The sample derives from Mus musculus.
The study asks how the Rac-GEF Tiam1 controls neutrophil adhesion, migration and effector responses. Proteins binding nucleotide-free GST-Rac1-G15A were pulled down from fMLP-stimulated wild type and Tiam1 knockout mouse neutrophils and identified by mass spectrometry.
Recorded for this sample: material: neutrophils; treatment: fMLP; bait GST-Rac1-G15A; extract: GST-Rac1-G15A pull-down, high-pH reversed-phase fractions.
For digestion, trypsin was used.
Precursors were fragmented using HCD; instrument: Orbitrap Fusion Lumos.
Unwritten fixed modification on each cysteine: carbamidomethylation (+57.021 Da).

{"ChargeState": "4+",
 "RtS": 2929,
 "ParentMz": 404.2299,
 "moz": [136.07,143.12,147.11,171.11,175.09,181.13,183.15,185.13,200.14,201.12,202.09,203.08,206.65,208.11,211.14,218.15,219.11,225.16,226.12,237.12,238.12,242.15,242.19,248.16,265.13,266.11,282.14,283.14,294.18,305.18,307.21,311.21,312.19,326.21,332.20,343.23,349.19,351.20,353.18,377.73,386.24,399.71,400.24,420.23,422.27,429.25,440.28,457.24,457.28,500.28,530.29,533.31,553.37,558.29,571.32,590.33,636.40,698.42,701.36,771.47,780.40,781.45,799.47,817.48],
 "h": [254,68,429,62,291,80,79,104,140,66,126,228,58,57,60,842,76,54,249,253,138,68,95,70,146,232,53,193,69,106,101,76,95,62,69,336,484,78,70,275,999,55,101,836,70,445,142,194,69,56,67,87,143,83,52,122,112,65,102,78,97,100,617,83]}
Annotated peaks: imm. Y (136.07); GL-CO internal (143.12); y1 (147.11); GL internal (171.11); AM-CO internal (175.09); PI-CO internal (183.15); LA internal (185.13); y2-H2O (200.14); y2-NH3 (201.12); AM internal (203.08); PI internal (211.14); y2 (218.15); b2-NH3 (225.16); PQ internal (226.12); GLA internal (242.15); b2 (242.19); PQG internal (283.14); PIT[Dehydrated] internal (294.18); LTP internal (312.19); b3-NH3 (326.21); b3 (343.23); y3 (349.19); y8-NH3^2 (399.71); b7^2 (400.24); y4 (420.23); b4-H2O (422.27); b4 (440.28); PIT[Dehydrated]Y internal (457.24); y5 (533.31); b5 (553.37); y6 (590.33); b6 (636.40); y7-NH3 (701.36); a7 (771.47); b7-H2O (781.45); b7 (799.47)
Hits:
1. KLTPIT[Dehydrated]YPQGLAMAK: 0.85
Modified residues: dehydration on T6; Calculated mass: 1612.9011 Da; Intensity explained: 63%; Cleavages seen: 12 of 14; Protein match: Ras-related C3 botulinum toxin substrate 1 (Rac1, P63001); Protein's organism: Mus musculus; Measured neutral mass: 1612.890 Da